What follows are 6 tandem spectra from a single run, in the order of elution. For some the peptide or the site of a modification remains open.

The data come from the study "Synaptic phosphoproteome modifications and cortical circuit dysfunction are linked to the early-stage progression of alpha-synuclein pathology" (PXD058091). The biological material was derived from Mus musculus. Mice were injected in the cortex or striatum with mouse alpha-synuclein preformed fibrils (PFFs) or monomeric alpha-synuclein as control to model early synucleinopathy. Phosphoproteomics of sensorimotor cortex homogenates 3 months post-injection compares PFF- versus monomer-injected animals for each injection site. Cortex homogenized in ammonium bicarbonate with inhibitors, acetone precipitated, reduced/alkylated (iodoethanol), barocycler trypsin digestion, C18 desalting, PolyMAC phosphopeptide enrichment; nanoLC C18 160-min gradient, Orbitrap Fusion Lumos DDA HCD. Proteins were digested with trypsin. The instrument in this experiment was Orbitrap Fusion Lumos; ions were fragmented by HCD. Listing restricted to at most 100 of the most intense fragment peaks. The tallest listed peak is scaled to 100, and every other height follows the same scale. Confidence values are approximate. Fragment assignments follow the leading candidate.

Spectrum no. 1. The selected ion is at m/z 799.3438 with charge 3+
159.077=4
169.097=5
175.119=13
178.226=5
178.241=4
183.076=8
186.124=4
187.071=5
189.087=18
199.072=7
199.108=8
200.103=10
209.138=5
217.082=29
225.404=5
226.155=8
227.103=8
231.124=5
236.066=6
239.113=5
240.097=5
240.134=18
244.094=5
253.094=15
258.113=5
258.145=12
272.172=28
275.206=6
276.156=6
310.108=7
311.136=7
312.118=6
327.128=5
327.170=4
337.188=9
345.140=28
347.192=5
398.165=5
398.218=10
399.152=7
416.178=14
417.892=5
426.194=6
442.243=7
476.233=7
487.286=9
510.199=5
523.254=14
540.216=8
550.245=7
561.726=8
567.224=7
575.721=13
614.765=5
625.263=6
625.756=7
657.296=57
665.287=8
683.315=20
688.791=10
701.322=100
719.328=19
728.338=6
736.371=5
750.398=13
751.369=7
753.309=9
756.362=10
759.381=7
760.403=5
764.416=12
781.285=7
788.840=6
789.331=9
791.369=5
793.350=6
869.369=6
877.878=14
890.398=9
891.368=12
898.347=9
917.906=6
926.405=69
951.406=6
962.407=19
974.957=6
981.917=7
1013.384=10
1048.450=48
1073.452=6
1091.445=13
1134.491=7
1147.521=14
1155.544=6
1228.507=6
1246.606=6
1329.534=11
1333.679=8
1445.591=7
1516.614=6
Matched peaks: 276.156 -> y2+; 347.192 -> y3+; 476.233 -> y4+; 719.328 -> y6+; 891.368 -> y8+; 962.407 -> y9+; 1091.445 -> y10+; 1228.507 -> y11+; 665.287 -> y12++; 877.878 -> y17++; 926.405 -> y18++; 217.082 -> b2+; 345.140 -> b3+; 416.178 -> b4+; 258.145 -> y2-H2O+; 869.369 -> y17-NH3++; 981.917 -> y19-H2O++; 199.072 -> b2-H2O+; 327.128 -> b3-H2O+; 398.165 -> b4-H2O+; 399.152 -> b4-NH3+; 189.087 -> a2+; 159.077 -> internal AD-CO; 169.097 -> internal PA; 187.071 -> internal AD; 199.108 -> internal EP-CO; 200.103 -> internal QA; 227.103 -> internal EP; 239.113 -> internal TH; 240.134 -> internal PAA; 244.094 -> internal DQ; 337.188 -> internal PPAA; 523.254 -> internal PPAAAD
First choice: SEQAEPPAAADTHEAGDQN[Deamidated]EAEK (probable, 85%) / SEQAEPPAAADTHEAGDQ[Deamidated]NEAEK (unlikely, 15%)
Elemental formula: C96H146N28O44; Theoretical neutral mass: 2395.0048 Da; Explained intensity: 36%; Backbone bonds with an ion: 14 of 22

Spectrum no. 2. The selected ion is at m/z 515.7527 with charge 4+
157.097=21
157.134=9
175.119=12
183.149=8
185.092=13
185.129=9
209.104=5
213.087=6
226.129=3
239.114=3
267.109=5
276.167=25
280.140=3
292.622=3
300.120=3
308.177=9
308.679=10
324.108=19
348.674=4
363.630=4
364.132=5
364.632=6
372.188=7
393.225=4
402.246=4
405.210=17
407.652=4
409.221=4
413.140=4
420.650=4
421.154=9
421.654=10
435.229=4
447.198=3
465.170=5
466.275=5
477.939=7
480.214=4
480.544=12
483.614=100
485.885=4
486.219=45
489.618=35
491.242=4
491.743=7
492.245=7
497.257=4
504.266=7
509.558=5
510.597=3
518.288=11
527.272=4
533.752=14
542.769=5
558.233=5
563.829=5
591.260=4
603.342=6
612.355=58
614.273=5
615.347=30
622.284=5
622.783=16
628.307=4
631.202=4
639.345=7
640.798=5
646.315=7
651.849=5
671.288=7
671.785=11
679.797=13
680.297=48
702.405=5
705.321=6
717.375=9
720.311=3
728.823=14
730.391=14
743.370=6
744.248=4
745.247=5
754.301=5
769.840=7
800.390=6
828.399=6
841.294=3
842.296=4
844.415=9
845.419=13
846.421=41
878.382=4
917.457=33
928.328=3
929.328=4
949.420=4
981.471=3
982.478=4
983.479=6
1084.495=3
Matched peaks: 175.119 -> y1+; 409.221 -> y3+; 533.752 -> y8++; 591.260 -> y9++; 640.798 -> y10++; 705.321 -> y11++; 769.840 -> y12++; 209.104 -> b2+; 280.140 -> b3+; 393.225 -> b4+; 497.257 -> b9++
First choice: HAALKEEVDQREEDYAR at M+1 (probable, 90%)
Elemental formula: C86H135N27O32; Theoretical neutral mass: 2057.9766 Da; Explained intensity: 7%; Backbone bonds with an ion: 10 of 16

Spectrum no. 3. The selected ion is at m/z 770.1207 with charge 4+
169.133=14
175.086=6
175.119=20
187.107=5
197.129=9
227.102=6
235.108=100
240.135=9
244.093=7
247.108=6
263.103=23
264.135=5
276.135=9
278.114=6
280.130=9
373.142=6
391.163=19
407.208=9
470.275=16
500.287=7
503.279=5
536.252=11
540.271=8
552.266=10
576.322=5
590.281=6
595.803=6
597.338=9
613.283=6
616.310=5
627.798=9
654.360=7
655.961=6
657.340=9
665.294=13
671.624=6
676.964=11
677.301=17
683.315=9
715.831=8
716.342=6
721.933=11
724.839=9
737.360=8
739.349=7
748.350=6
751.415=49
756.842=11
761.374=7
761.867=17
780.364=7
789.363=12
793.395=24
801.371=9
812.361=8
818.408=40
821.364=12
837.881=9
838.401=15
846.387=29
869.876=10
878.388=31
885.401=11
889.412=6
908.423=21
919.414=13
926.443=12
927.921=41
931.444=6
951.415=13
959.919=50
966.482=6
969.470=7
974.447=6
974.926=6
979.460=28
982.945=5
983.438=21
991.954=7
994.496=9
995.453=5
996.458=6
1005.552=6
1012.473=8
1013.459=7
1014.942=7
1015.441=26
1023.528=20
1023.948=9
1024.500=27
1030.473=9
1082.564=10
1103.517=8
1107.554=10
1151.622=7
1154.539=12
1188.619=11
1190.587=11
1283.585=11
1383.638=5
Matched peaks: 175.119 -> y1+; 500.287 -> y4+; 597.338 -> y5+; 654.360 -> y6+; 751.415 -> y7+; 1023.528 -> y10+; 1151.622 -> y11+; 576.322 -> y11++; 818.408 -> y15++; 926.443 -> y17++; 1024.500 -> y19++; 801.371 -> b7+; 1030.473 -> b9+; 761.374 -> y14-NH3++; 540.271 -> b5-NH3+; 1012.473 -> b9-H2O+; 1013.459 -> b9-NH3+; 613.283 -> internal PEEEK
First choice: AKEVEN[Deamidated]EQTPVSEPEEEKGSQPGPPVER (likely, 75%)

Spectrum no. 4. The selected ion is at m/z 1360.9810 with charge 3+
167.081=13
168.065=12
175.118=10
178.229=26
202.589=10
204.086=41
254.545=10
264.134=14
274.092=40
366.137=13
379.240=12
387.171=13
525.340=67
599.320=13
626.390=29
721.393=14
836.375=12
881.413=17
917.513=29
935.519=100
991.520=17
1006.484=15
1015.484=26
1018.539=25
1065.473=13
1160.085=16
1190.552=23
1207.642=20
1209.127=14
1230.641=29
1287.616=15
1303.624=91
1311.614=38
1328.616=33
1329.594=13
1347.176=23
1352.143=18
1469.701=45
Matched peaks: 525.340 -> y5+; 626.390 -> y6+; 935.519 -> y9+; 1328.616 -> y12+; 1160.085 -> y22++; 721.393 -> b6+; 1303.624 -> b12+; 881.413 -> b16++; 917.513 -> y9-H2O+; 1018.539 -> y10-H3PO4+; 1230.641 -> y12-H3PO4+; 1469.701 -> b14-H3PO4+; 387.171 -> internal PMSA; 599.320 -> internal PMSALV
First choice: IPQEPRPSPEGDPS[Phospho]PPPPPTPMSALVPDT[Phospho]PPDTPPALK at M+1 (possible, 45%) / IPQEPRPSPEGDPSPPPPPT[Phospho]PMSALVPDT[Phospho]PPDTPPALK at M+1 (unlikely, 10%)

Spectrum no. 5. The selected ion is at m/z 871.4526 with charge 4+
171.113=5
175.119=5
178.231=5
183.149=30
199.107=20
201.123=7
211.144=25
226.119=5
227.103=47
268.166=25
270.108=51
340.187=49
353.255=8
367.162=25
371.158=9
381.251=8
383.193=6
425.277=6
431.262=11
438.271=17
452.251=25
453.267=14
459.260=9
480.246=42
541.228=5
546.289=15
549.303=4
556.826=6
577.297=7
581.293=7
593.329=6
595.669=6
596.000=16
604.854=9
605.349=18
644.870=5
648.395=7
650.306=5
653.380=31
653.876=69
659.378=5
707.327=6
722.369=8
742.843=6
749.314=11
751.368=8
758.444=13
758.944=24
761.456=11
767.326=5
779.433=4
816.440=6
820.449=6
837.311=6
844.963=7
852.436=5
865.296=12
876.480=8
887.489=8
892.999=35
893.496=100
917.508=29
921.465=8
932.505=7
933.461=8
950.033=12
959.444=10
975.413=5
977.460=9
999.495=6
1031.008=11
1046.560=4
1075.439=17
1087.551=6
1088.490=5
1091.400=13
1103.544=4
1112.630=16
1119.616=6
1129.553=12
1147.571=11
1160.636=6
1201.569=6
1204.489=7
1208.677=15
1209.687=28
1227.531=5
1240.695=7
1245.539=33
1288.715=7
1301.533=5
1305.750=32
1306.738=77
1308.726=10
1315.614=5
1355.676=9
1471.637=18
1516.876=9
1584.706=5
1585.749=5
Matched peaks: 431.262 -> y4+; 546.289 -> y5+; 659.378 -> y6+; 758.444 -> y7+; 887.489 -> y8+; 1112.630 -> y10+; 556.826 -> y10++; 1209.687 -> y11+; 605.349 -> y11++; 1306.738 -> y12+; 653.876 -> y12++; 1516.876 -> y14+; 758.944 -> y14++; 816.440 -> y15++; 844.963 -> y16++; 893.496 -> y17++; 596.000 -> y17+++; 950.033 -> y18++; 1119.616 -> y21++; 171.113 -> b2+; 268.166 -> b3+; 381.251 -> b4+; 852.436 -> b9+; 1245.539 -> b12+; 1471.637 -> b14+; 1584.706 -> b15+; 1288.715 -> y12-H2O+; 644.870 -> y12-H2O++; 921.465 -> b10-H3PO4+; 1147.571 -> b12-H3PO4+; 1227.531 -> b12-H2O+; 353.255 -> a4+; 183.149 -> internal IP-CO; 199.107 -> internal PT; 211.144 -> internal IP; 227.103 -> internal PE; 270.108 -> internal PGD; 340.187 -> internal PEL; 367.162 -> internal PGDP; 371.158 -> internal PTGD; 383.193 -> internal LPGD; 452.251 -> internal PPKE; 480.246 -> internal PGDPL; 549.303 -> internal PPPKE; 577.297 -> internal PGDPLP; 581.293 -> internal PLPTGD
First choice: GIPLPTGDTS[Phospho]PEPELLPGDPLPPPKEVIN[Deamidated]GNIK (probable, 90%)
Elemental formula: C154H249N36O53P; Theoretical neutral mass: 3481.7633 Da; Explained intensity: 65%; Backbone bonds with an ion: 19 of 32

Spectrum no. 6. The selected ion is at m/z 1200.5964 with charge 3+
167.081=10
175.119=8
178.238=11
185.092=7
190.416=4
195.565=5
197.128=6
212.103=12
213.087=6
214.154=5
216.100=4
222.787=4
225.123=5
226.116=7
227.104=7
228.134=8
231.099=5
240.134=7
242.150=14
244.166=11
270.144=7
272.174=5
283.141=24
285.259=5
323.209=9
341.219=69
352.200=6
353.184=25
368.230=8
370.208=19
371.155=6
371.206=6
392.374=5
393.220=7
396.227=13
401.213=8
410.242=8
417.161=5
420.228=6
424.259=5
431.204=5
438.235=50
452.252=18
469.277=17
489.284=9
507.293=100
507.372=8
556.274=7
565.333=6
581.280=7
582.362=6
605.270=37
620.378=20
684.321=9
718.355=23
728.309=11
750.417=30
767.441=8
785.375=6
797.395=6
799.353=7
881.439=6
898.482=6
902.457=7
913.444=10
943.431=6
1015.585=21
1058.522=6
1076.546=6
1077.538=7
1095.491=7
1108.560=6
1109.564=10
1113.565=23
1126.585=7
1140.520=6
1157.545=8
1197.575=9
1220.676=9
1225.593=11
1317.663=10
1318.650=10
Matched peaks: 244.166 -> y2+; 341.219 -> y3+; 605.270 -> y5+; 718.355 -> y6+; 1113.565 -> y10+; 1317.663 -> y12+; 242.150 -> b2+; 370.208 -> b3+; 469.277 -> b4+; 582.362 -> b5+; 767.441 -> b7+; 898.482 -> b8+; 1126.585 -> b10+; 323.209 -> y3-H2O+; 410.242 -> y4-H3PO4+; 507.293 -> y5-H3PO4+; 620.378 -> y6-H3PO4+; 225.123 -> b2-NH3+; 352.200 -> b3-H2O+; 353.184 -> b3-NH3+; 452.252 -> b4-NH3+; 565.333 -> b5-NH3+; 750.417 -> b7-NH3+; 1109.564 -> b10-NH3+; 214.154 -> a2+; 185.092 -> internal DP-CO; 212.103 -> internal PN; 213.087 -> internal DP; 228.134 -> internal QV; 283.141 -> internal PNA; 371.155 -> internal PDGT; 396.227 -> internal PNAI
First choice: QLQVINAMIDPDGTLEALNNMGFPNAILPS[Phospho]PPK at M+1 (likely, 70%) / QLQVINAMIDPDGTLEALNN[Deamidated]MGFPNAILPS[Phospho]PPK (unlikely, 10%) / QLQVINAMIDPDGTLEALN[Deamidated]NMGFPNAILPS[Phospho]PPK (unlikely, 10%)